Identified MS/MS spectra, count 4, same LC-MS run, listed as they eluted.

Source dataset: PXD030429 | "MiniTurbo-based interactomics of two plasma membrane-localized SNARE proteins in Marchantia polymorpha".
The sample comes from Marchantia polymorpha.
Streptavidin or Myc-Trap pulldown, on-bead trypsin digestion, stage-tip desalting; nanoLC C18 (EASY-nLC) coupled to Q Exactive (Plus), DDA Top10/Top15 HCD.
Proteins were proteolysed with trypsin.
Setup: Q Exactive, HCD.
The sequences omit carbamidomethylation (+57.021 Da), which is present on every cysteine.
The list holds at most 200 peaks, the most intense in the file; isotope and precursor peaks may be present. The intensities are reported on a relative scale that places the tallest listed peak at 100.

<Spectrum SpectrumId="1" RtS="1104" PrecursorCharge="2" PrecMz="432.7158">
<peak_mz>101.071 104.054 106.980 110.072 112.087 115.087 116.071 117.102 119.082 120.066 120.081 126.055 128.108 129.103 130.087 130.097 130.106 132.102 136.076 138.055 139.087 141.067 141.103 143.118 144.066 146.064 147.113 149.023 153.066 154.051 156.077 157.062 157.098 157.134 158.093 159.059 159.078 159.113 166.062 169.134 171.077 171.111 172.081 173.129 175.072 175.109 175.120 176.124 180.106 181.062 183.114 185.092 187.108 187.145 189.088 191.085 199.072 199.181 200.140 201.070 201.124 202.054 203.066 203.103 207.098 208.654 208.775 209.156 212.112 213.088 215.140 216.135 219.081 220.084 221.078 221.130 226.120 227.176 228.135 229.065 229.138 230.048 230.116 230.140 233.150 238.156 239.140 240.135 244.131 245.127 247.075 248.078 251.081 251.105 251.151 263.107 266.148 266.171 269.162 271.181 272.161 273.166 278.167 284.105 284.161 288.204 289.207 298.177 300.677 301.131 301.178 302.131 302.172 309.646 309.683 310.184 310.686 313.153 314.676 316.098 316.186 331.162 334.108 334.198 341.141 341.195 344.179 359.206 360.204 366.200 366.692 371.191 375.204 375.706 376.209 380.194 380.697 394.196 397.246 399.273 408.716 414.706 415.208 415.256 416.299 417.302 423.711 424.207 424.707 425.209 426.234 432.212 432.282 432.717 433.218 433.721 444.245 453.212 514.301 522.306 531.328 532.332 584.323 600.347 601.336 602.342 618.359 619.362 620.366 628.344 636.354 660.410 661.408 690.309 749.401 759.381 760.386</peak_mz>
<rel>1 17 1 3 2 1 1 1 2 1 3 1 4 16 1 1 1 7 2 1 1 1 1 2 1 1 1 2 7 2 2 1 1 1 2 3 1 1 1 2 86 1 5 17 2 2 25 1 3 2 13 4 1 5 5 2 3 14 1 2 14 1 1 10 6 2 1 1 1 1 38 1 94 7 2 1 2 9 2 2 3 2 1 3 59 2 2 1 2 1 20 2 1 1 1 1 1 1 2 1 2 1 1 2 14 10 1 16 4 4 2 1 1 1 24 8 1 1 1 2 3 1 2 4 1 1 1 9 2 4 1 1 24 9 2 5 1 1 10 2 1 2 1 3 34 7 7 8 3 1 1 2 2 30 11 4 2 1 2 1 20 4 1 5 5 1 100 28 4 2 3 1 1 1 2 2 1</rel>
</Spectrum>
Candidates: {"DMSDKLR": "99%"}
Calculated mass: 863.4171 Da; Backbone bonds with an ion: 6 of 6; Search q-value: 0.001; Protein match: Uncharacterized protein (MARPO_0112s0050, A0A2R6WC40); Species: Marchantia polymorpha; Stretches of unproven order: none
Matched peaks: 175.12 is y(1), 288.20 is y(2), 416.30 is y(3), 531.33 is y(4), 618.36 is y(5), 309.68 is y(5)^2+, 749.40 is y(6), 375.20 is y(6)^2+, 247.08 is b(2), 334.11 is b(3), 690.31 is b(6), 158.09 is y(1)-17, 271.18 is y(2)-17, 399.27 is y(3)-17, 514.30 is y(4)-17, 600.35 is y(5)-18, 601.34 is y(5)-17, 300.68 is y(5)-18^2+, 366.20 is y(6)-18^2+, 366.69 is y(6)-17^2+, 229.07 is b(2)-18, 316.10 is b(3)-18, 219.08 is a(2), 423.71 is p-18^2+, 424.21 is p-17^2+, 432.72 is p^2+, 175.07 is internal-SD-28, 203.07 is internal-SD, 216.14 is internal-DK-28, 244.13 is internal-DK, 313.15 is internal-SDK-18, 331.16 is internal-SDK, 444.25 is internal-SDKL, 104.05 is immonium M, 112.09 is immonium R-17, 176.12 is y(1) isotope, 220.08 is a(2) isotope, 248.08 is b(2) isotope, 289.21 is y(2) isotope, 301.18 is y(5)-18^2+ isotope, 310.18 is y(5)^2+ isotope, 310.69 is y(5)^2+ 2nd isotope, 375.71 is y(6)^2+ isotope, 376.21 is y(6)^2+ 2nd isotope, 417.30 is y(3) isotope, 424.71 is p-17^2+ isotope, 425.21 is p-17^2+ 2nd isotope, 433.22 is p^2+ isotope, 433.72 is p^2+ 2nd isotope, 532.33 is y(4) isotope, 602.34 is y(5)-17 isotope, 619.36 is y(5) isotope, 620.37 is y(5) 2nd isotope

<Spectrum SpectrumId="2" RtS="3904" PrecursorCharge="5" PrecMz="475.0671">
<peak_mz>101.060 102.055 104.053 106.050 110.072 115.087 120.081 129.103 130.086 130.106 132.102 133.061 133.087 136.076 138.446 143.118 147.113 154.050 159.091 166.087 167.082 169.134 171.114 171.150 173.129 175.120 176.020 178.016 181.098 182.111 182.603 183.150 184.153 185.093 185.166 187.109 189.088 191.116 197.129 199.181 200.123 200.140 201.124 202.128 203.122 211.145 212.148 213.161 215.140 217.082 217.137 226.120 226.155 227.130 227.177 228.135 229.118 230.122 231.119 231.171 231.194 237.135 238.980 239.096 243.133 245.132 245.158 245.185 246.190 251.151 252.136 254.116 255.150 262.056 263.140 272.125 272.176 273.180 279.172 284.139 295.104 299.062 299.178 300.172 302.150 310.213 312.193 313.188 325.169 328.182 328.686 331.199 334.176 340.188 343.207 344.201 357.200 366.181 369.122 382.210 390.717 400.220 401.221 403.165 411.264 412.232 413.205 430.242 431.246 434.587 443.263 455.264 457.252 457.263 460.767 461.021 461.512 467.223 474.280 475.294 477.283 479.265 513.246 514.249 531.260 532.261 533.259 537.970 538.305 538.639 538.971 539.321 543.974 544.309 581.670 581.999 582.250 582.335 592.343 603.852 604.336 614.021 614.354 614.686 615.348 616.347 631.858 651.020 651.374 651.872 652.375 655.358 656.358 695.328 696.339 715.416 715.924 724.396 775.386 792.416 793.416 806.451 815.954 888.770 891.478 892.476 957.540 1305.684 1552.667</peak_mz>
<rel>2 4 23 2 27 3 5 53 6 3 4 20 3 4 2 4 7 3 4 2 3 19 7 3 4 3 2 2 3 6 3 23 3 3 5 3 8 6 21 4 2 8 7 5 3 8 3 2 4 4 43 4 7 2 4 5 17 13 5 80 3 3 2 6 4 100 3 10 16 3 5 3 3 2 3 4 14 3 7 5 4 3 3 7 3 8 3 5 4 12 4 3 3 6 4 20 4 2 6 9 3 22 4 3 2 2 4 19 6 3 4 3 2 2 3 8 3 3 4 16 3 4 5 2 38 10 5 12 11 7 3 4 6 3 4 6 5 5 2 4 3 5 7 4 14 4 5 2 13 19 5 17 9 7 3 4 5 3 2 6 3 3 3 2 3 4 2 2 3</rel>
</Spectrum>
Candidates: {"KPSSMPIEAKPTIVVHPQPWK with an M+1 precursor": "99%"}
Calculated mass: 2369.2930 Da; Backbone bonds with an ion: 13 of 20; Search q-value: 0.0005; Stretches of unproven order: K1-P2, E8-A9, P11-V14, P17-Q18, P19-W20
Matched peaks: 147.11 is y(1), 430.24 is y(3), 655.36 is y(5), 328.18 is y(5)^2+, 792.42 is y(6), 891.48 is y(7), 651.37 is y(11)^2+, 434.59 is y(11)^3+, 715.42 is y(12)^2+, 477.28 is y(12)^3+, 543.97 is y(14)^3+, 581.67 is y(15)^3+, 614.02 is y(16)^3+, 226.16 is b(2), 313.19 is b(3), 400.22 is b(4), 531.26 is b(5), 357.20 is b(10)^3+, 129.10 is y(1)-18, 130.09 is y(1)-17, 412.23 is y(3)-18, 775.39 is y(6)-17, 806.45 is y(14)-18^2+, 382.21 is b(4)-18, 513.25 is b(5)-18, 254.12 is internal-PSS-18, 272.13 is internal-PSS, 312.19 is internal-PTI, 340.19 is internal-PIE, 403.17 is internal-PSSM, 411.26 is internal-PTIV, 539.32 is internal-PIEAK, 102.06 is immonium E, 104.05 is immonium M, 110.07 is immonium H, 159.09 is immonium W, 130.11 is y(1)-18 isotope, 328.69 is y(5)^2+ isotope, 401.22 is b(4) isotope, 431.25 is y(3) isotope, 514.25 is b(5)-18 isotope, 532.26 is b(5) isotope, 544.31 is y(14)^3+ isotope, 614.35 is y(16)^3+ isotope, 614.69 is y(16)^3+ 2nd isotope, 651.87 is y(11)^2+ isotope, 652.38 is y(11)^2+ 2nd isotope, 656.36 is y(5) isotope, 715.92 is y(12)^2+ isotope, 793.42 is y(6) isotope, 892.48 is y(7) isotope

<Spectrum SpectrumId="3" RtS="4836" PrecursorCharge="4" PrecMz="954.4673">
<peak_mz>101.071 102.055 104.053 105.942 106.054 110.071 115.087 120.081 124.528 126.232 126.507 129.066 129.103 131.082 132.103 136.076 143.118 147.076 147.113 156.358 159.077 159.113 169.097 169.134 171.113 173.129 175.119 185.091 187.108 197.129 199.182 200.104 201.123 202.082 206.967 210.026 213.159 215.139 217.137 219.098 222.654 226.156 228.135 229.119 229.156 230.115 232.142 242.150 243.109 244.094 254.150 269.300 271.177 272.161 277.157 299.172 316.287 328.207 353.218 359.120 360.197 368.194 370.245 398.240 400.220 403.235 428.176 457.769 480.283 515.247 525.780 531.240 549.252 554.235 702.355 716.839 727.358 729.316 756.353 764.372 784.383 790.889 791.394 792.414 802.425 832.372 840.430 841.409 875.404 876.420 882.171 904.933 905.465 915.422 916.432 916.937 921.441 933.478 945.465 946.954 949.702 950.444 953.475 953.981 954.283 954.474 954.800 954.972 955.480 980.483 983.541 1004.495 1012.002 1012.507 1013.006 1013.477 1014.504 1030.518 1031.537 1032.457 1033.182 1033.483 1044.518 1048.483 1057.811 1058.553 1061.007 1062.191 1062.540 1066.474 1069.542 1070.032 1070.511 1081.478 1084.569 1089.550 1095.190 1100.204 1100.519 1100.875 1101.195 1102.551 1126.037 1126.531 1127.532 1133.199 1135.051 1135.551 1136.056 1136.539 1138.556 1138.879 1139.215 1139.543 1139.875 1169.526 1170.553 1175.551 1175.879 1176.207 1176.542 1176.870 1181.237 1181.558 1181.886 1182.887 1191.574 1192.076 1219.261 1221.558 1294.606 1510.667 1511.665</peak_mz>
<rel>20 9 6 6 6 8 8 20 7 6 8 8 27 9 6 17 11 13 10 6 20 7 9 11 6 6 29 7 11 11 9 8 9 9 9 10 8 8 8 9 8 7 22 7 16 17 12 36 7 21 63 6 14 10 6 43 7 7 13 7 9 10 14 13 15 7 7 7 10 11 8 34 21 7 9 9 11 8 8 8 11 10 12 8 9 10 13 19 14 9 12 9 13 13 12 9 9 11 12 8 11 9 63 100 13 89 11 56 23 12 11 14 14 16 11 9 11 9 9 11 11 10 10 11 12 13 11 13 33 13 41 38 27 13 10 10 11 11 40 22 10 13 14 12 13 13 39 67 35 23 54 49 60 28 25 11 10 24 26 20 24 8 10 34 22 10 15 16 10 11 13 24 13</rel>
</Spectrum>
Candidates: {"GTIQDDSGTKVQNSLMDNTQVLDHGQLDATQVLDR with an M+2 precursor": "85%", "anything else": "15%"}
Calculated mass: 3811.8283 Da; Backbone bonds with an ion: 10 of 34; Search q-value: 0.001; Stretches of unproven order: G1-T2, D6-V11, Q12-L15, D17-Q20, V21-V32, L33-D34
Matched peaks: 175.12 is y(1), 403.24 is y(3), 840.43 is y(15)^2+, 1069.54 is y(19)^2+, 1135.05 is y(20)^2+, 1100.20 is y(30)^3+, 1138.56 is y(31)^3+, 1181.24 is y(32)^3+, 159.08 is b(2), 272.16 is b(3), 400.22 is b(4), 515.25 is b(5), 1102.55 is b(11), 1061.01 is y(19)-17^2+, 1126.04 is y(20)-18^2+, 254.15 is b(3)-18, 764.37 is b(15)-17^2+, 131.08 is a(2), 949.70 is p-17^4+, 299.17 is internal-GQL, 359.12 is internal-QDD, 101.07 is immonium Q, 104.05 is immonium M, 110.07 is immonium H, 1126.53 is y(20)-18^2+ isotope, 1135.55 is y(20)^2+ isotope, 1136.06 is y(20)^2+ 2nd isotope

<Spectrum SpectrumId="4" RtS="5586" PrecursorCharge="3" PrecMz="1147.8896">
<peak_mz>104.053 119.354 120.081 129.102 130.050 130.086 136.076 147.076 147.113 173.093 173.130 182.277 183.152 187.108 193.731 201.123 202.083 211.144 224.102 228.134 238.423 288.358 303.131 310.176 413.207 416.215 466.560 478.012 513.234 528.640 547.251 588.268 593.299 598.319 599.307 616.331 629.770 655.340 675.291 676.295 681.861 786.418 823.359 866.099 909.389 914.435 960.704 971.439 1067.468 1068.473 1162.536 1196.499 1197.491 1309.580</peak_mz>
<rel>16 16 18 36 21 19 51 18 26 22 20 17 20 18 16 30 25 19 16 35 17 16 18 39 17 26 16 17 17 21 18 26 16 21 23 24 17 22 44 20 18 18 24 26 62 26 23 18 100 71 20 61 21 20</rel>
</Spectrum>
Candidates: {"LSNTSLGLDSPLVTSGGMLNSSLEGTSFSDYYK with an M+1 precursor": "90%"}
Calculated mass: 3439.6341 Da; Backbone bonds with an ion: 11 of 32; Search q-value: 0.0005; Protein match: RAF-like serine/threonine-protein kinase PRAF (PRAF, A0A2R6XIK6); Species: Marchantia polymorpha; Stretches of unproven order: L1-S2, N3-T4, S5-L6, G7-S22, G25-T26, S27-F28, D30-Y31
Matched peaks: 147.11 is y(1), 310.18 is y(2), 588.27 is y(4), 675.29 is y(5), 909.39 is y(7), 1067.47 is y(9), 1196.50 is y(10), 1309.58 is y(11), 201.12 is b(2), 416.22 is b(4), 616.33 is b(6), 129.10 is y(1)-18, 130.09 is y(1)-17, 147.08 is y(2)-17^2+, 598.32 is b(6)-18, 599.31 is b(6)-17, 655.34 is b(7)-18, 173.13 is a(2), 202.08 is internal-SN, 211.14 is internal-PL, 228.13 is internal-LN, 303.13 is internal-SNT, 104.05 is immonium M, 120.08 is immonium F, 136.08 is immonium Y, 676.30 is y(5) isotope, 1068.47 is y(9) isotope